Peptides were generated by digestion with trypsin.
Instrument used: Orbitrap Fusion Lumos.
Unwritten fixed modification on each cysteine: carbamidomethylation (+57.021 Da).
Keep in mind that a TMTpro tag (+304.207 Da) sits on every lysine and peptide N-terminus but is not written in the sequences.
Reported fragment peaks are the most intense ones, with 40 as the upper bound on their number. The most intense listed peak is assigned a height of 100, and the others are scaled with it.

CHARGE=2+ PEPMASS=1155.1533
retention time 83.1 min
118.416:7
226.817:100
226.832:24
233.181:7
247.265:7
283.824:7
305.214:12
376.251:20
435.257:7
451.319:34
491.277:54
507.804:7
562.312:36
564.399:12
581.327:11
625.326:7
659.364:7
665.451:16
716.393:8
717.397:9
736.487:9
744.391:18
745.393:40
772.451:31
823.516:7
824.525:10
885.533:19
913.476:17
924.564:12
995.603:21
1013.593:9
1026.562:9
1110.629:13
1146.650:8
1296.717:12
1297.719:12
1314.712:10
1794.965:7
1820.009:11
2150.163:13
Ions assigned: 451.319 [y1], 564.399 [y2], 665.451 [y3], 736.487 [y4], 823.516 [y5], 924.564 [y6], 995.603 [y7], 1110.629 [y8], 1296.717 [y9], 376.251 [b1], 491.277 [b2], 562.312 [b3], 659.364 [b4], 772.451 [b5], 885.533 [b6], 1013.593 [b7], 305.214 [tag ion], 1297.719 [y9 isotope]
Proposed peptides: {"ADAPLIQWDATSATLK": "almost certain, 99%"}
Chemical formula: C92[13C]14H171N21[15N]4O31 | Calculated monoisotopic mass: 2308.2924 Da | Error: -0.1 ppm | Bond coverage: 15 of 15 | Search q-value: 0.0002 | Observed mass: 2308.292 Da | Order not shown by the fragments: none